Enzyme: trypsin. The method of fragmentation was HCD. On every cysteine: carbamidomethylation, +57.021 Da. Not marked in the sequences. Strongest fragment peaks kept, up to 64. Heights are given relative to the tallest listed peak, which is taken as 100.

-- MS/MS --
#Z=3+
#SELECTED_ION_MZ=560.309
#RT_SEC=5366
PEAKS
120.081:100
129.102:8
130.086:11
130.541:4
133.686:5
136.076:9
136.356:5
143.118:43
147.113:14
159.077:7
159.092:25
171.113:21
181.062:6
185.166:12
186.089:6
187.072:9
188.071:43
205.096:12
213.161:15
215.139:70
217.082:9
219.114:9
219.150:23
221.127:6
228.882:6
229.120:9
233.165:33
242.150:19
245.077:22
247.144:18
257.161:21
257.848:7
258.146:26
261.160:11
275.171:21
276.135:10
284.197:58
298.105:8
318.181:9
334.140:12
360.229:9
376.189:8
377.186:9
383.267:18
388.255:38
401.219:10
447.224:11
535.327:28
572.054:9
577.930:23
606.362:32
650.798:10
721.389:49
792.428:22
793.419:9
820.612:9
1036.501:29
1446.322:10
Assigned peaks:
m/z 120.08: imm F
m/z 129.10: y1-H2O
m/z 130.09: y1-NH3
m/z 143.12: a2
m/z 147.11: y1
m/z 159.08: int. AD-CO
m/z 171.11: b2
m/z 185.17: int. IV-CO
m/z 187.07: int. AD
m/z 213.16: int. IV
m/z 217.08: int. DE-CO
m/z 219.11: int. AF
m/z 219.15: int. VF-CO
m/z 229.12: int. ID
m/z 233.17: int. FI-CO
m/z 242.15: int. LQ
m/z 245.08: int. DE
m/z 247.14: int. VF
m/z 257.16: y2-H2O
m/z 258.15: y2-NH3
m/z 261.16: int. FI
m/z 275.17: y2
m/z 284.20: b3
m/z 334.14: int. DAF
m/z 360.23: int. IVF
m/z 376.19: int. FID
m/z 383.27: b4
m/z 388.26: y3
m/z 447.22: int. DAFL
m/z 535.33: y4
m/z 606.36: y5
m/z 721.39: y6
m/z 792.43: y7
m/z 1036.50: y9
Rank 1: GLIVFIDEADAFLQK
P(correct): 99%
Other candidates: none
Mods: none
Monoisotopic mass: 1677.8978 Da
Share of listed intensity explained: 71%
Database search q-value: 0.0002